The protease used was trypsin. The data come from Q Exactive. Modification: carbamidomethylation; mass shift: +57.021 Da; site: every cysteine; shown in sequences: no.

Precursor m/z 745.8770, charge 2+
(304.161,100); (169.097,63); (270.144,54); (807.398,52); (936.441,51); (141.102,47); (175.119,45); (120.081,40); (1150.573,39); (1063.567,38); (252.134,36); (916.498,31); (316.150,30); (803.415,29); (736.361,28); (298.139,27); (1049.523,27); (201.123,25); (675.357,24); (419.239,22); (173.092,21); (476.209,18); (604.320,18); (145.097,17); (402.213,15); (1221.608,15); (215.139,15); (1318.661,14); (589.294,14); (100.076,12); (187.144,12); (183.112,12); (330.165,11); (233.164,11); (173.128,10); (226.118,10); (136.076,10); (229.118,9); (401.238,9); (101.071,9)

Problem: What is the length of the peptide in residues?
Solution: 14 residues long.

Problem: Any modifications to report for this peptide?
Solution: None.

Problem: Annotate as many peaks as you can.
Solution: 120.081 immonium F | 141.102 int. PA-CO | 145.097 a2 | 169.097 int. PA | 173.092 b2 | 175.119 y1 | 187.144 int. TL-CO | 215.139 int. TL | 252.134 b3-H2O | 270.144 b3 | 304.161 y2 | 476.209 y4 | 589.294 y5 | 736.361 y6 | 807.398 y7 | 936.441 y8 | 1049.523 y9 | 1150.573 y10 | 1221.608 y11 | 1318.661 y12

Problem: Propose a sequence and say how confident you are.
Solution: ATPATLEAFLGDER - 0.99

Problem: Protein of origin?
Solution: DUF2996 domain-containing protein (Synpcc7942_1908, Q31LY1), residues 107 to 120.

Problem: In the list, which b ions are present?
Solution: b2 and b3.

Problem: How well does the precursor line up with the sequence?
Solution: Calculation gives m/z 745.8779, hence an error of -1.2 ppm.